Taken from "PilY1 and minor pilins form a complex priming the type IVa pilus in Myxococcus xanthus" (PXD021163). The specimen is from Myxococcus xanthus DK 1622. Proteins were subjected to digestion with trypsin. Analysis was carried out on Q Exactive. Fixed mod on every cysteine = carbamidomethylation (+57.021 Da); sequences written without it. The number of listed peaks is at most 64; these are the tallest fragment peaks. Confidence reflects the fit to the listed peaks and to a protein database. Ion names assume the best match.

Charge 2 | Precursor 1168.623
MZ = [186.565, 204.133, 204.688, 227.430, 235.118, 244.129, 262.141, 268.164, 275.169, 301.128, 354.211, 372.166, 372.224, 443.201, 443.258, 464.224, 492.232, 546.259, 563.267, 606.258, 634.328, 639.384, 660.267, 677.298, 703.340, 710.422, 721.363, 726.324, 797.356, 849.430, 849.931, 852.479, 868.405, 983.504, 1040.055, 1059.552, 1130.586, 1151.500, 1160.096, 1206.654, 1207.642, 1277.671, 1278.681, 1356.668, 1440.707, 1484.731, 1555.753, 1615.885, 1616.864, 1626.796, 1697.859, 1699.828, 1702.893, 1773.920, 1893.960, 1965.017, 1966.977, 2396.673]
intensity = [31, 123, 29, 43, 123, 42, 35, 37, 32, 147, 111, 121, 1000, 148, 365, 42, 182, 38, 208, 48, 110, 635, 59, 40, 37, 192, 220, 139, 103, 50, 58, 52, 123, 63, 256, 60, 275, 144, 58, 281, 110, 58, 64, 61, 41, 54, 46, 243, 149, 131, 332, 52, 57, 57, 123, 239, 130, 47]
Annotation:
y2	204.133
int PH	235.118
int APV	268.164
y3	275.169
y4-H2O	354.211
y4	372.224
y5	443.258
int PHAAS	464.224
b5-NH3	546.259
b6	634.328
y7	639.384
b7-H2O	703.340
y8	710.422
b7	721.363
b18++	849.430
b18++ isotope	849.931
y10	852.479
y23++	1040.055
b10	1059.552
b11	1130.586
precursor-NH3++	1160.096
y14	1206.654
y15	1277.671
y15 isotope	1278.681
b13	1356.668
b15	1484.731
b16	1555.753
y18	1615.885
b17	1626.796
b18	1697.859
y19	1702.893
y20	1773.920
b20	1893.960
b21	1965.017
Assignment: KEPHAASPIQAPEGAAAAPVAPAGK
Est. probability: 0.99
PTMs: none
Theoretical neutral mass: 2335.2284 Da
Matched intensity: 72%
Cleavages seen: 15 of 24
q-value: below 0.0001
Measured neutral mass: 2335.231 Da
Residues whose order the peaks leave open: K1-E2, P3-A5, P8-Q10, P12-E13, G14-A15, P19-V20, G24-K25